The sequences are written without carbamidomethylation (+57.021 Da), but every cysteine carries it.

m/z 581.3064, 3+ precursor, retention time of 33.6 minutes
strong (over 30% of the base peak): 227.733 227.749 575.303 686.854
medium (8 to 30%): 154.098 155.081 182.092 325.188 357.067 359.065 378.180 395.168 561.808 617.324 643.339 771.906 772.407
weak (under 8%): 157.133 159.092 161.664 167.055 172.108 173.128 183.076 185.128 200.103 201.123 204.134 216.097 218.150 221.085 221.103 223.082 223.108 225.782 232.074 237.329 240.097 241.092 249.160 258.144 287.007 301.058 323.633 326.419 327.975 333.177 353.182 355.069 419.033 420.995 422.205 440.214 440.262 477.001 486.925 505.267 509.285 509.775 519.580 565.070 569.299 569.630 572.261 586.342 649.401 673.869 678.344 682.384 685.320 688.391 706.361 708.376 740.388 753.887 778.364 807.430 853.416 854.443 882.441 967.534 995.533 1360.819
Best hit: QAGLSYIRFSQICAK, 0.99
Modifications: only the fixed ones | Monoisotopic mass: 1740.8981 Da | Precursor mass error: -0.4 ppm | Intensity explained: 48% | Bond coverage: 10 of 14 | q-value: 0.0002 | Order taken from the database: G3-L4, S10-I12, A14-K15
Annotated peaks:
- a2, 172.11
- b2-H2O, 182.09
- b2-NH3, 183.08
- b2, 200.10
- y2-NH3, 201.12
- internal SQ, 216.10
- y2, 218.15
- internal CA, 232.07
- b3-NH3, 240.10
- internal GLS, 258.14
- b4-NH3, 353.18
- y3, 378.18
- b5-NH3, 440.21
- y8^2+, 505.27
- b9-H2O^2+, 509.78
- y9^2+, 561.81
- prec-H2O^3+, 575.30
- b11-H2O^2+, 617.32
- y10^2+, 643.34
- b12-H2O^2+, 673.87
- y11-NH3^2+, 678.34
- y11^2+, 686.85
- y6, 706.36
- b13-H2O^2+, 753.89
- y13^2+, 771.91
- y13^2+ isotope, 772.41
- y14^2+, 807.43
- y7, 853.42

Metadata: The protease here was trypsin. The method of fragmentation was HCD.